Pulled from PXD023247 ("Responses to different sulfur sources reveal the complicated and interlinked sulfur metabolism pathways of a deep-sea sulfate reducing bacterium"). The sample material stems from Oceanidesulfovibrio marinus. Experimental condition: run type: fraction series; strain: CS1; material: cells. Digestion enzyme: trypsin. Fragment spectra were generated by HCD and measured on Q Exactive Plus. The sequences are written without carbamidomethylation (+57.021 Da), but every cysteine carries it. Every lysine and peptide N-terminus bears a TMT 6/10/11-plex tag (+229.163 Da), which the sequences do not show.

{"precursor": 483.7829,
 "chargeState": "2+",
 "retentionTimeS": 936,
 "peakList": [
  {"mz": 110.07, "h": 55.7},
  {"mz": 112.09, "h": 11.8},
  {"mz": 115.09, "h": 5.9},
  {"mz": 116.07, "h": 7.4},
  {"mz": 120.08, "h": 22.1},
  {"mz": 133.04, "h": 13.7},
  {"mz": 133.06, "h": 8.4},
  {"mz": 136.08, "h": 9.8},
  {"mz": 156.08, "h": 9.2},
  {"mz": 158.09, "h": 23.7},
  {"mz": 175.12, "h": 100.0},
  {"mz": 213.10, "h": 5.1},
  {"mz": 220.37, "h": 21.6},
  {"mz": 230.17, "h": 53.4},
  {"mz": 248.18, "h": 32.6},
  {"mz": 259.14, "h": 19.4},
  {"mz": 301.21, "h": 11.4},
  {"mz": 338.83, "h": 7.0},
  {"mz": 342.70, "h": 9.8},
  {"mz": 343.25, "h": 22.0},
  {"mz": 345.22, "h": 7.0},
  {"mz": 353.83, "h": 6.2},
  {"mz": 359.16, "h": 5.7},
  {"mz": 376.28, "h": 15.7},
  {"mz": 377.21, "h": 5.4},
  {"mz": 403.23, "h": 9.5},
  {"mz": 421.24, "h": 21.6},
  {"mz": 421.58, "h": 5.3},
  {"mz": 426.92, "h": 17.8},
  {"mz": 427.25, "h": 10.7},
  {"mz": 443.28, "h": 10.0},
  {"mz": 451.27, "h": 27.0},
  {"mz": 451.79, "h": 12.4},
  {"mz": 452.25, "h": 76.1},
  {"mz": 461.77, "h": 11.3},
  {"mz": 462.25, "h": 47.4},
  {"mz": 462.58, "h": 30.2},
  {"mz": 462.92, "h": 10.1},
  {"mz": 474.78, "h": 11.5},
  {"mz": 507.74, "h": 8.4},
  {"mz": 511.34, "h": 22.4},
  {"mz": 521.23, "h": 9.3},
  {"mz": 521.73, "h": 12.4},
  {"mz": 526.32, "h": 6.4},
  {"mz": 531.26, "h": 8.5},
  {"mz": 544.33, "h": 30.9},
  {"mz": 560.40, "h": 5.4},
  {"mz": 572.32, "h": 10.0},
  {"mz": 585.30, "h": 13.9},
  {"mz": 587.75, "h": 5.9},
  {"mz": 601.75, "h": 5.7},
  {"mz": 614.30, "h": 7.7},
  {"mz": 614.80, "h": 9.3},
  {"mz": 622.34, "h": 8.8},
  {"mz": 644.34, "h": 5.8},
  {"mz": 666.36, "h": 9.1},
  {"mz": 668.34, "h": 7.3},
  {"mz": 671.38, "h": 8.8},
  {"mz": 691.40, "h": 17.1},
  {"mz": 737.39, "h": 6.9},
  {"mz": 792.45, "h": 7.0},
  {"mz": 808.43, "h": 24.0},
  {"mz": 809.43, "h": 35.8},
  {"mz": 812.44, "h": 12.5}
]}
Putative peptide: AAATFTR - 0.95
Mods: only the fixed ones; Theoretical neutral mass: 965.5497 Da; Cleavages seen: 5 of 6; Measured neutral mass: 965.551 Da
Ion assignments:
* 175.12 = y1
* 666.36 = y6
* 301.21 = b1
* 443.28 = b3
* 544.33 = b4
* 691.40 = b5
* 792.45 = b6
* 158.09 = y1-NH3
* 259.14 = y2-NH3
* 526.32 = b4-H2O
* 474.78 = precursor-H2O++
* 112.09 = immonium R-NH3
* 120.08 = immonium F
* 230.17 = whole tag